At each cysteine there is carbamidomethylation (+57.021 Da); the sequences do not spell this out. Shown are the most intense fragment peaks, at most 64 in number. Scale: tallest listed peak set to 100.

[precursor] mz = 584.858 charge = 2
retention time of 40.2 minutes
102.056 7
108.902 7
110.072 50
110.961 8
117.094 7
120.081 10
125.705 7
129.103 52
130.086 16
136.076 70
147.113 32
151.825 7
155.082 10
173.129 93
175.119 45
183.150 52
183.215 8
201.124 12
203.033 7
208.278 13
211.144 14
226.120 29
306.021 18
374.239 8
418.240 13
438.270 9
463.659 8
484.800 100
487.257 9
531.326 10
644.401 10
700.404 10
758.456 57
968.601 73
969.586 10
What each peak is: 484.800 = y8++ | 173.129 = a2 | 968.601 = y8 | 758.456 = y6 | 183.150 = int(PI-CO) | 175.119 = y1 | 211.144 = int(PI) | 418.240 = y3 | 201.124 = b2 | 644.401 = y5 | 531.326 = y4 | 438.270 = int(PINL)
Match: TVPINLIKDR, 0.99
Modifications: none
Elemental formula: C52H93N15O15
Bond coverage: 6 of 9
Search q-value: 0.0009
Source protein: Maleylacetoacetate isomerase (GSTZ1, O43708)
Protein positions: 33-42
Protein's organism: Homo sapiens

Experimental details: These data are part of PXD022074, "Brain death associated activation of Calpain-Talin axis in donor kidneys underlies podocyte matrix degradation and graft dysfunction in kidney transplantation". Biological source: Homo sapiens. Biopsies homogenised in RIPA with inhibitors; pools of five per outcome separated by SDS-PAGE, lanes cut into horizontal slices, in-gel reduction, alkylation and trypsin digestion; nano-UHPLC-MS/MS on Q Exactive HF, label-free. Experimental condition: run type: fraction series; material: kidney cortex biopsy, pooled; fraction: gel slice 20. Proteolysis: trypsin. The mass spectrometer used for acquisition was Q Exactive HF.